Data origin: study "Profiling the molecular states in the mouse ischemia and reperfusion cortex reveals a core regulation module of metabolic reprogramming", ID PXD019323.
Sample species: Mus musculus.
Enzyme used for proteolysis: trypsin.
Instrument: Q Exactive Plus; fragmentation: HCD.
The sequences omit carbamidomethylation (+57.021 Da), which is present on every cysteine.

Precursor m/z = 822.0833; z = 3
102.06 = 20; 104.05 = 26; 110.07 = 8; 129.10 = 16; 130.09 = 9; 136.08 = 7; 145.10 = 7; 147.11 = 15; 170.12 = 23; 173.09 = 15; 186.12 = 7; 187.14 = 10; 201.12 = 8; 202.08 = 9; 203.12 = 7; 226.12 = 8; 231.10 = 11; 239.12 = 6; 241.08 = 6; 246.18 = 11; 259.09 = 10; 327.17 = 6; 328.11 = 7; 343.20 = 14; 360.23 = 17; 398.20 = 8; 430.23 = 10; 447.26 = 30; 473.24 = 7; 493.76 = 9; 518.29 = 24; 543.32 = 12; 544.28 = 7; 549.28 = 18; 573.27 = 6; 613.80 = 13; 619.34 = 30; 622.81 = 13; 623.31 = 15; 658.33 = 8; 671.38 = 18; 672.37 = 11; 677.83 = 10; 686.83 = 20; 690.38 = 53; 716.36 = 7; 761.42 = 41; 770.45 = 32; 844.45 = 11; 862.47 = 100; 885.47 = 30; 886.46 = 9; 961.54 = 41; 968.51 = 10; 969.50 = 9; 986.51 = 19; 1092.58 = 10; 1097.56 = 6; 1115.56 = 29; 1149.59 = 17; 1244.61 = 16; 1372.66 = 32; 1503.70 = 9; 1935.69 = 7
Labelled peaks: y9 = 862.47 | y7 = 690.38 | y8 = 761.42 | y10 = 961.54 | b12 = 1372.66 | b6 = 770.45 | y4 = 447.26 | y6 = 619.34 | b7 = 885.47 | b9 = 1115.56 | Imm-M = 104.05 | y5 = 518.29 | b12^2 = 686.83 | Imm-E = 102.06 | b8 = 986.51 | b9-H2O^2 = 549.28 | b5 = 671.38 | y3 = 360.23 | y12 = 1149.59 | b10 = 1244.61 | y1-H2O = 129.10 | b10^2 isotope = 623.31 | internal-TA = 173.09 | y1 = 147.11 | y3-NH3 = 343.20 | b10-H2O^2 = 613.80 | b10^2 = 622.81 | b4 = 543.32 | y9-H2O = 844.45 | y7-H2O = 672.37 | internal-TE = 231.10 | y2 = 246.18 | b12-H2O^2 = 677.83 | b8-H2O = 968.51 | y11 = 1092.58 | y4-NH3 = 430.23 | internal-EE = 259.09 | internal-SN = 202.08 | b8-NH3 = 969.50 | b13 = 1503.70 | b8^2 = 493.76 | y1-NH3 = 130.09 | internal-VT = 201.12 | b11^2 = 658.33 | internal-TA-CO = 145.10 | internal-EE-H2O = 241.08 | b9-H2O = 1097.56
Best match: KAEK[hydroxyisobutyryl]QVDTEEAGMVTAATASNVK
Match confidence: 90%
Modifications: hydroxyisobutyrylation on K4; Calculated monoisotopic mass: 2463.2163 Da; Explained intensity: 87%; Cleavages seen: 19 of 22; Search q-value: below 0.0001; Source protein: PC4 and SFRS1-interacting protein (Psip1, Q99JF8); Precursor neutral mass: 2463.228 Da; Order not fixed by the main ion series: K1-K4